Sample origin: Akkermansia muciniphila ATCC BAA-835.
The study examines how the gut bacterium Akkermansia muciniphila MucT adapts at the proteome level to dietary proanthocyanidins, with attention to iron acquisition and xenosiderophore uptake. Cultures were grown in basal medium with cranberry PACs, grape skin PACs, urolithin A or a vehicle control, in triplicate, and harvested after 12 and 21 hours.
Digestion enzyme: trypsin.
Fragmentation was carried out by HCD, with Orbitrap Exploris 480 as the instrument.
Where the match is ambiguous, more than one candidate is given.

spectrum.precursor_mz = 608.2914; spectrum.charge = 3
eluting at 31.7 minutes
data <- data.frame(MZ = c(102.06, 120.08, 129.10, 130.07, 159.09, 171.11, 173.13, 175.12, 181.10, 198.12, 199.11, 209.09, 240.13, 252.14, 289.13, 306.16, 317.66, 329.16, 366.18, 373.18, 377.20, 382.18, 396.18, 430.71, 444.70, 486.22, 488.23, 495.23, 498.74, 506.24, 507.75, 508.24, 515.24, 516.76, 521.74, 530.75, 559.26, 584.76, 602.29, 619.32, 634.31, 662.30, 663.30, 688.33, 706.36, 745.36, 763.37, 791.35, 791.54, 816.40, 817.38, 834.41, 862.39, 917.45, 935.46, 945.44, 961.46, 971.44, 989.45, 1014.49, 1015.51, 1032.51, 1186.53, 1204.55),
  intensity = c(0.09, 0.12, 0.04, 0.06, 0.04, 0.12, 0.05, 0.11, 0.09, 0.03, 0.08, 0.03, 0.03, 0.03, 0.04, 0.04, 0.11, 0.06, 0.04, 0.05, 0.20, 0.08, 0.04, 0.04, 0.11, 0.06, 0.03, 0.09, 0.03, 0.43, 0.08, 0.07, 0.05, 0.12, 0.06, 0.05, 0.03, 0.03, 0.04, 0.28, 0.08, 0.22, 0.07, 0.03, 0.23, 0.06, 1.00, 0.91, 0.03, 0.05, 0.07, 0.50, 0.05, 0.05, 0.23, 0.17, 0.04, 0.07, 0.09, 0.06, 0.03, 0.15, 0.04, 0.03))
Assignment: GDRWFEPTAGSLEAMR
Probability: 99%
Modifications: none | Formula: C79H119N23O25S | Calculated mass: 1821.8468 Da | Precursor mass error: +3.0 ppm | Explained intensity: 87% | Cleavages seen: 13 of 15 | Observed mass: 1821.852 Da | Residues the ladder does not order: G1-R3
Fragment assignments: [(175.12, "y1"), (306.16, "y2"), (377.20, "y3"), (506.24, "y4"), (619.32, "y5"), (706.36, "y6"), (763.37, "y7"), (834.41, "y8"), (935.46, "y9"), (1032.51, "y10"), (516.76, "y10(2+)"), (329.16, "b3"), (515.24, "b4"), (662.30, "b5"), (791.35, "b6"), (396.18, "b6(2+)"), (444.70, "b7(2+)"), (989.45, "b8"), (495.23, "b8(2+)"), (530.75, "b9(2+)"), (559.26, "b10(2+)"), (1204.55, "b11"), (289.13, "y2-NH3"), (488.23, "y4-H2O"), (688.33, "y6-H2O"), (745.36, "y7-H2O"), (373.18, "y7-H2O(2+)"), (816.40, "y8-H2O"), (817.38, "y8-NH3"), (917.45, "y9-H2O"), (1014.49, "y10-H2O"), (507.75, "y10-H2O(2+)"), (508.24, "y10-NH3(2+)"), (971.44, "b8-H2O"), (486.22, "b8-H2O(2+)"), (521.74, "b9-H2O(2+)"), (1186.53, "b11-H2O"), (634.31, "a5"), (602.29, "precursor-H2O(3+)"), (171.11, "int PT-CO"), (181.10, "int PT-H2O"), (199.11, "int PT"), (102.06, "imm. E"), (120.08, "imm. F"), (159.09, "imm. W")]